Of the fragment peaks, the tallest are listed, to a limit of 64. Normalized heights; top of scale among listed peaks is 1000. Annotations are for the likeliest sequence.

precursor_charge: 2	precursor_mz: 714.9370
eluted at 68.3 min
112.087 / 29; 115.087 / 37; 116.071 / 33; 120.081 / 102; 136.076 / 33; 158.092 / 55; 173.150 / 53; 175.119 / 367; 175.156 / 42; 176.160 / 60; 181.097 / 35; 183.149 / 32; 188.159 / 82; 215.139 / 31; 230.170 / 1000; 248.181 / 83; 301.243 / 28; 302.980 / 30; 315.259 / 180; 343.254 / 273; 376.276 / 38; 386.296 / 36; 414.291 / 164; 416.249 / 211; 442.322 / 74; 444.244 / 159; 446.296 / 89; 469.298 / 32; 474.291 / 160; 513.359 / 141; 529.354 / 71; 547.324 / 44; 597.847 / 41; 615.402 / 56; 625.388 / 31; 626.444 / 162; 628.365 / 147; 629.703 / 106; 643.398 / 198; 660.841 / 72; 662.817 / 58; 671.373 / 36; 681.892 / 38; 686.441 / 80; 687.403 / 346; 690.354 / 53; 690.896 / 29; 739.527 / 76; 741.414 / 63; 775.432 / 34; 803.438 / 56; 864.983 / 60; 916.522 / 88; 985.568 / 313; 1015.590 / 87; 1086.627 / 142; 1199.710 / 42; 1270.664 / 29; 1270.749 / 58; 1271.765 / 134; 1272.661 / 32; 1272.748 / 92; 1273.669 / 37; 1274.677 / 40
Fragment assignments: imm R-NH3 (112.087) | y1-NH3 (158.092) | y1 (175.119) | intact tag (230.170) | a1 (315.259) | b1 (343.254) | a2 (386.296) | b2 (414.291) | b3 (513.359) | b4 (626.444) | y6 (690.354) | b5 (739.527) | y7 (803.438) | y8 (916.522) | y9 (1015.590) | y10 (1086.627)
Candidate peptides: {"[TMT6plex]-LAVLITNSNVR": "confident, 99%"}
Modifications: a TMT 6/10/11-plex tag on the N-terminus
Formula: C60[13C]4H114N17[15N]O18
Monoisotopic mass: 1427.8663 Da
Share of listed intensity explained: 44%
Cleavages seen: 6 of 10
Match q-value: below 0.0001
Protein's organism: Equus caballus
Measured neutral mass: 1427.859 Da

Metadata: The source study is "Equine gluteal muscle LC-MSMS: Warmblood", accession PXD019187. organism=Equus caballus. Experimental condition: strain: Warmblood; material: gluteus medius muscle; mixed groups: myofibrillar myopathy and control horses in one TMT10 set; extract: RIPA buffer protein extract, tryptic peptides. Enzymatic digestion was performed using trypsin. The mass spectrometer used for acquisition was Q Exactive HF.